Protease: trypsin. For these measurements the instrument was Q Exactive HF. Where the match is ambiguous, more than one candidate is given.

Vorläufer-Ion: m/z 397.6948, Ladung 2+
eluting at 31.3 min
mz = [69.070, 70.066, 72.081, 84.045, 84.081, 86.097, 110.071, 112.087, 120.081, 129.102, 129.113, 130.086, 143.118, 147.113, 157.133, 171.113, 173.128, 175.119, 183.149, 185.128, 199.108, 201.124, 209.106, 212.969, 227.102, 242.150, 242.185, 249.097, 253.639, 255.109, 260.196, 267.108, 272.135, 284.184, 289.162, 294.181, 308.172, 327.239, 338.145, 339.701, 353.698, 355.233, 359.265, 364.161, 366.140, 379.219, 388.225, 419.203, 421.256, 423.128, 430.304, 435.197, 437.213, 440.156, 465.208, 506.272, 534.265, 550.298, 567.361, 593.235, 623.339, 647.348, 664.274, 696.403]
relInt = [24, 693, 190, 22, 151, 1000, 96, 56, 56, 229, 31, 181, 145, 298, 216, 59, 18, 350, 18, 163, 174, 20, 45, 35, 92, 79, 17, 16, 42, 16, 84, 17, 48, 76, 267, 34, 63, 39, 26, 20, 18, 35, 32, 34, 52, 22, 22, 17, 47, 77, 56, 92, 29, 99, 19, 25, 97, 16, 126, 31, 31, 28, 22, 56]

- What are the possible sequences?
  1. IAGLC[Trioxidation]NR 90%

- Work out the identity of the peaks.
  86.097: immonium L/I; 112.087: immonium R-NH3; 129.113: immonium R; 157.133: a2; 175.119: y1; 185.128: b2; 242.150: b3; 272.135: y2-NH3; 289.162: y2; 327.239: a4; 355.233: b4; 423.128: y3-NH3; 440.156: y3; 593.235: y5-NH3; 664.274: y6-NH3

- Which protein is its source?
  Sodium/potassium-transporting ATPase subunit alpha-1 (ATP1A1, Q08DA1), residues 422 to 428 (other genes whose proteins hold it: 3).

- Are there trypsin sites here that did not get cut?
  No missed cleavages.

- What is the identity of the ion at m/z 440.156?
  Ion y3 is the peak at m/z 440.156: the last 3 residues (CNR), charge 1+.

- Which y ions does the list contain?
  y1, y2 and y3.